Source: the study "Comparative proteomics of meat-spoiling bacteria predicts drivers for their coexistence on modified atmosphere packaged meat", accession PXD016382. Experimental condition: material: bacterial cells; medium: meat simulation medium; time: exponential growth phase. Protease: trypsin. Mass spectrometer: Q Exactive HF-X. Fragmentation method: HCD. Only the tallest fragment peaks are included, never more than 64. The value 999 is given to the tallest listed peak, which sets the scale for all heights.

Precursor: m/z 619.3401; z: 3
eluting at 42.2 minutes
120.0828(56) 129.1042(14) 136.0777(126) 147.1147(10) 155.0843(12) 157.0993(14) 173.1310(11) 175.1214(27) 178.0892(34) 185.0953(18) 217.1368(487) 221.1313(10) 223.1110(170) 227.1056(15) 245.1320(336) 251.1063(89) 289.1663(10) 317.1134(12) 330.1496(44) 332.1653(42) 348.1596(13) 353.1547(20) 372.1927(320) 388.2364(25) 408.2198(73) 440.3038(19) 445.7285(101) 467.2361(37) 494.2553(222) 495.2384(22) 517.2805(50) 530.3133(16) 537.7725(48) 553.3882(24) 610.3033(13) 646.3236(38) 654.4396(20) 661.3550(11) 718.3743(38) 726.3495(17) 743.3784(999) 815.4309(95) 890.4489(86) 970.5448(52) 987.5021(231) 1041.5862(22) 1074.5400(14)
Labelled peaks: 175.1214 is y1 +R; 530.3133 is y5; 661.3550 is y6 +M; 718.3743 is y7 +G; 815.4309 is y8 +P; 408.2198 is y8^2; 440.3038 is b4; 553.3882 is b5 +L; 654.4396 is b6 +T; 970.5448 is b10; 1041.5862 is b11 +A
Possible peptides:
  RIAVLTSGGDAPGMNAAVR | 90%
Calculated mass: 1854.9734 Da
Error: +13.5 ppm
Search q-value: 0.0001
Further peaks fit a co-eluting peptide: YSPFPEEVNR (2+), giving 251.1063 is b2; 289.1663 is y2; 348.1596 is b3; 388.2364 is y3; 517.2805 is y4; 646.3236 is y5; 743.3784 is y6; 890.4489 is y7; 987.5021 is y8; 1074.5400 is y9